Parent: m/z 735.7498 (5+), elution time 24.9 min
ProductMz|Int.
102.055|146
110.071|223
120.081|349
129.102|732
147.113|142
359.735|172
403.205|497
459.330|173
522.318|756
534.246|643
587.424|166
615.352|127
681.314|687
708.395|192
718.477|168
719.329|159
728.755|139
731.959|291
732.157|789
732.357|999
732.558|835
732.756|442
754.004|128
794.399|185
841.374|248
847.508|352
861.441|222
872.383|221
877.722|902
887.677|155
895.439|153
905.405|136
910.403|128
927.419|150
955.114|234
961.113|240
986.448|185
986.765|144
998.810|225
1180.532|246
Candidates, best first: {"RMPQTGEEAESPQKGDSWQHKGDTVTLFMNGGR": "tentative"}
Measured neutral mass: 3673.713 Da
Explained peaks: y6 at 681.314, y5 at 534.246, y4 at 403.205, imm F at 120.081, b26^3+ at 961.113, b27^3+ at 998.810, imm H at 110.071, y7 at 794.399, y8 at 895.439, imm E at 102.055

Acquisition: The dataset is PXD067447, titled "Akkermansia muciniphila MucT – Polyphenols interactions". Taxon: Akkermansia muciniphila ATCC BAA-835. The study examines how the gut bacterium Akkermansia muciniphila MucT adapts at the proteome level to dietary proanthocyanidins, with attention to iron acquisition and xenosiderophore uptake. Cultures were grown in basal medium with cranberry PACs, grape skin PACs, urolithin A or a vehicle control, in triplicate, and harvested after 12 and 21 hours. Experimental condition: strain: MucT (ATCC BAA-835); material: cells; medium: basal medium; treatment: vehicle control; time: 21 h. Protease for the digest: trypsin. Fragment spectra were generated by HCD and measured on Orbitrap Exploris 480.